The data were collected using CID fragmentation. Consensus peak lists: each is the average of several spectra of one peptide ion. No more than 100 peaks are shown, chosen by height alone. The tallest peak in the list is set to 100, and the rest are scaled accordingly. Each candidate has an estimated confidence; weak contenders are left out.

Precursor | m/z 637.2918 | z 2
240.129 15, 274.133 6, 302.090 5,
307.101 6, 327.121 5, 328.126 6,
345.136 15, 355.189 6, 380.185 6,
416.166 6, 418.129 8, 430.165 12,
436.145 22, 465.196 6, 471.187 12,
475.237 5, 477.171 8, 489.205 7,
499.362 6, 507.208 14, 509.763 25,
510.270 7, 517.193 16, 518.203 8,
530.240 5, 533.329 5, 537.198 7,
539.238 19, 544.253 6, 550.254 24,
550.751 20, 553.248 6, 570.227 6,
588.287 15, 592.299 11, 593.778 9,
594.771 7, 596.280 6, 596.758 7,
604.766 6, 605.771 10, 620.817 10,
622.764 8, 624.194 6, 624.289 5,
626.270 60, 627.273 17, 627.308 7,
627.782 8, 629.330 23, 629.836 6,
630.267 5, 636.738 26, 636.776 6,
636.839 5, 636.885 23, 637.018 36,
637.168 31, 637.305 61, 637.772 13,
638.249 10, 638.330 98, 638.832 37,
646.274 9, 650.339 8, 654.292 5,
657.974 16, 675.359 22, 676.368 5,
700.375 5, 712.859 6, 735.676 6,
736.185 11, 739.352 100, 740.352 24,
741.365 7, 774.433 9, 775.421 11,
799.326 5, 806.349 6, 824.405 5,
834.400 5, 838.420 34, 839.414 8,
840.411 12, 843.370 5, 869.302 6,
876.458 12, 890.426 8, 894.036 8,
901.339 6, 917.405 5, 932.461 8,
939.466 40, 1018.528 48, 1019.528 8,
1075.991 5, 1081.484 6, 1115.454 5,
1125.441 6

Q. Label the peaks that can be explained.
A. 739.352 -> y7, 626.270 -> y6, 939.466 -> y9, 838.420 -> y8, 550.254 -> y10(2+), 740.352 -> y7 iso1, 436.145 -> b4, 675.359 -> y7-CH4SO, 550.751 -> y10(2+) iso1, 539.238 -> y5, 627.273 -> y6 iso1, 517.193 -> b5-H2O, 774.433 -> y8-CH4SO, 418.129 -> b4-H2O, 518.203 -> b5-H2O iso1, 839.414 -> y8 iso1, 741.365 -> y7 iso2, 307.101 -> a3, 1081.484 -> y10-H2O, 676.368 -> y7-CH4SO iso1, 475.237 -> y5-CH4SO

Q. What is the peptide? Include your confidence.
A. SSC[+57.0215]TVISSM[+15.9949]TGK (confidence 99%)

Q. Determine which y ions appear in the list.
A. y5, y6, y7, y8, y9 and y10.

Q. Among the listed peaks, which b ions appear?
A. b4.

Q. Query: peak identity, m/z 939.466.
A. Ion: y9. m/z: 939.466. Corresponds to the last 9 residues (TVISSMTGK), charge 1+.

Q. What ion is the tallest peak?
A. m/z 739.352 is due to y7, that is, the last 7 residues (ISSMTGK), charge 1+.